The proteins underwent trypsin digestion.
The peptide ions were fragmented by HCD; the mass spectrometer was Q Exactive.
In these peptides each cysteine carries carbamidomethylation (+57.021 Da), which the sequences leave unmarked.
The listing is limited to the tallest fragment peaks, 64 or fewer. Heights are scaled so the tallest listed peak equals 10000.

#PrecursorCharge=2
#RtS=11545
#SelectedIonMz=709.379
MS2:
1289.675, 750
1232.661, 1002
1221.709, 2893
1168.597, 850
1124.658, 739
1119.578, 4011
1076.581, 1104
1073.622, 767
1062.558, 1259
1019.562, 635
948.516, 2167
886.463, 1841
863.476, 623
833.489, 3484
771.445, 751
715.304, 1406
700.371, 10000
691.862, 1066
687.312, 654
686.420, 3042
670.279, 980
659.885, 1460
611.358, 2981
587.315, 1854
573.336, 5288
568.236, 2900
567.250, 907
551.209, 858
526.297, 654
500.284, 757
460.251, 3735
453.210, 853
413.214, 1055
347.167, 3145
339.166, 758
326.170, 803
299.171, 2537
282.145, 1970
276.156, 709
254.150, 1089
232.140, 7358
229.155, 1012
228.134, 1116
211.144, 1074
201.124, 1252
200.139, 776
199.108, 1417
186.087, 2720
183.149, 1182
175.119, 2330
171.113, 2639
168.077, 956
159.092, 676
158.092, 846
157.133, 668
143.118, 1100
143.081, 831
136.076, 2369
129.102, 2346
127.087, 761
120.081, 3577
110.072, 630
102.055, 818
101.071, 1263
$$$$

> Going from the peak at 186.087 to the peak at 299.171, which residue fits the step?
Gap: 113.084 | Match: leucine or isoleucine (L/I) | Residue mass: 113.084

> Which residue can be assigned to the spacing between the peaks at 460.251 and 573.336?
Taking the difference yields 113.085, in agreement with leucine or isoleucine (L/I), residue mass 113.084.

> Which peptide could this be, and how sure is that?
QGLGNDFLLLDGR (very strong)

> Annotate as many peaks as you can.
* 101.071 = a1
* 120.081 = immonium F
* 143.118 = internal GL-CO
* 158.092 = a2
* 168.077 = b2-H2O
* 171.113 = internal GL
* 175.119 = y1
* 186.087 = b2
* 228.134 = internal GLG
* 232.140 = y2
* 282.145 = b3-NH3
* 299.171 = b3
* 339.166 = b4-NH3
* 347.167 = y3
* 453.210 = b5-NH3
* 460.251 = y4
* 567.250 = b6-H2O
* 568.236 = b6-NH3
* 573.336 = y5
* 686.420 = y6
* 700.371 = parent-H2O^2
* 715.304 = b7-NH3
* 833.489 = y7
* 948.516 = y8
* 1062.558 = y9
* 1119.578 = y10
* 1168.597 = b11-H2O
* 1232.661 = y11
* 1289.675 = y12

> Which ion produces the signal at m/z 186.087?
The ion observed at m/z 186.087 is b2. It represents the first 2 residues (QG), charge 1+.